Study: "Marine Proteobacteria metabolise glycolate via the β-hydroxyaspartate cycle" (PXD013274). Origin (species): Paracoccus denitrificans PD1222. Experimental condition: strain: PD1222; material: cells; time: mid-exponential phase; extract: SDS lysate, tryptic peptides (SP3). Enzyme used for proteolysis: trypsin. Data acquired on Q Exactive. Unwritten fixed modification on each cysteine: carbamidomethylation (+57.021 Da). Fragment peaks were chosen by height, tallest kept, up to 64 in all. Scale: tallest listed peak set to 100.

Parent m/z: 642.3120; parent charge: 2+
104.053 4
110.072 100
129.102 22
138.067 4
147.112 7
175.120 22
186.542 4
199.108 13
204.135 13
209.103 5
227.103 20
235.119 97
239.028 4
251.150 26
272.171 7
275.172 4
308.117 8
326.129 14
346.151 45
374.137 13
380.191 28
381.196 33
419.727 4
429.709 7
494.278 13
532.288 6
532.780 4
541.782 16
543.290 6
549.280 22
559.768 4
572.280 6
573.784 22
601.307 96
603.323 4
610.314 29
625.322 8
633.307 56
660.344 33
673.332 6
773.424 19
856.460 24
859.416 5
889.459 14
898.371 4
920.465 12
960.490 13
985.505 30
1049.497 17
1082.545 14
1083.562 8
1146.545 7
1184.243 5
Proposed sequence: HPEM[Oxidation]LGAGNVSR
Chance of being right: 0.99
Modifications: oxidation on M4
Error: +0.5 ppm
Explained intensity: 58%
Bond coverage: 8 of 11
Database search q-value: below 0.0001
Neutral mass: 1282.609 Da
Labelled peaks:
  175.12 y_1
  532.29 y_5
  603.32 y_6
  660.34 y_7
  773.42 y_8
  920.47 y_9
  1049.50 y_10
  573.78 y_11^2+
  235.12 b_2
  856.46 y_9-64
  985.51 y_10-64
  541.78 y_11-64^2+
  346.15 b_3-18
  610.31 precursor-64^2+
  633.31 precursor-18^2+
  199.11 internal PE-28
  227.10 internal PE
  374.14 internal PEM[Oxidation]
  104.05 Imm-M
  110.07 Imm-H